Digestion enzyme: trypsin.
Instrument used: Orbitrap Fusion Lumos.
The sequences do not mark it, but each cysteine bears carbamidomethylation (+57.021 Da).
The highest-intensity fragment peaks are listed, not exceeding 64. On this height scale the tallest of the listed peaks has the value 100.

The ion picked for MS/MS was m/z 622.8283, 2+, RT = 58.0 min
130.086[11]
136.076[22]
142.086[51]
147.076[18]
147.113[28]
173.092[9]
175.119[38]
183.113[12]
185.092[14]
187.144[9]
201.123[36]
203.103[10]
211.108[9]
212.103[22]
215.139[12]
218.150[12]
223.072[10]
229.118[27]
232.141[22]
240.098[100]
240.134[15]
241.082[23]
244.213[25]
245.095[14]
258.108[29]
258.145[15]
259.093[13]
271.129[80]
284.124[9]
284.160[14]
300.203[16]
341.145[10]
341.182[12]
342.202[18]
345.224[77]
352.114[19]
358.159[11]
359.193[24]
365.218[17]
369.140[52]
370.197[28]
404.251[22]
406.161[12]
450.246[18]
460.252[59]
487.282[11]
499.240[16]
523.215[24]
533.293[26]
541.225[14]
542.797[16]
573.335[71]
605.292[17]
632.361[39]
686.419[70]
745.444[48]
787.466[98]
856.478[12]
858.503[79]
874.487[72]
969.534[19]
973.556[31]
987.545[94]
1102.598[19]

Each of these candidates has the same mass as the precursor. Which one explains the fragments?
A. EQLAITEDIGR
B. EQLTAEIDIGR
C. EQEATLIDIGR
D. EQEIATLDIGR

The answer is C.

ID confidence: near certain, 99%
Explained peaks: 175.119 is y1 +R; 232.141 is y2 +G; 345.224 is y3 +I; 460.252 is y4 +D; 573.335 is y5 +I; 686.419 is y6 +L; 787.466 is y7 +T; 858.503 is y8 +A; 987.545 is y9 +E; 258.108 is b2 +EQ; 969.534 is y9-H2O; 240.098 is b2-H2O; 241.082 is b2-NH3; 369.140 is b3-H2O; 541.225 is b5-H2O; 173.092 is internal AT; 187.144 is internal TL-CO; 201.123 is internal ID-CO; 215.139 is internal TL; 229.118 is internal ID; 342.202 is internal LID